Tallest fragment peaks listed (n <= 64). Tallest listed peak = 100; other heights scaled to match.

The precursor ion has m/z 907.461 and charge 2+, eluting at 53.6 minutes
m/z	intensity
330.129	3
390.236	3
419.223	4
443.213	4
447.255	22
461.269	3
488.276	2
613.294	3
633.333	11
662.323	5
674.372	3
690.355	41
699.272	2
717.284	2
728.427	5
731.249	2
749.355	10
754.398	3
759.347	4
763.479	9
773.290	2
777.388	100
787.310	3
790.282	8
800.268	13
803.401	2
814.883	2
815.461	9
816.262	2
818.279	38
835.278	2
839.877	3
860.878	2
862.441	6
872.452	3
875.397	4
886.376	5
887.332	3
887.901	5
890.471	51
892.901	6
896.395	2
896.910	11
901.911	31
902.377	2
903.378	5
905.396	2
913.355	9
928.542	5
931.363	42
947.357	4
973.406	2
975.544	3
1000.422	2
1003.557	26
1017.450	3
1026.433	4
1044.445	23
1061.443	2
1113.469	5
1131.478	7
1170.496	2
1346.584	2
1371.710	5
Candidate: (+42.01)-SEAIDNDVISPAVGSGIK
How sure: 40%
Observed mass: 1812.907 Da
Ion assignments: b3+ at 330.129 | b4+ at 443.213 | y5+ at 461.269 | y8+ at 728.427 | b7+ at 787.310 | y9+ at 815.461 | b8+ at 886.376 | y10+ at 928.542 | y14+ at 1371.710

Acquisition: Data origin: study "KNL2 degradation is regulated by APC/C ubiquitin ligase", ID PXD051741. Sampled organism(s): Arabidopsis thaliana. Sample conditions: extract: IgG bead affinity purification, in-gel tryptic digest. Enzyme used for proteolysis: trypsin. The experiment used maXis as its mass spectrometer.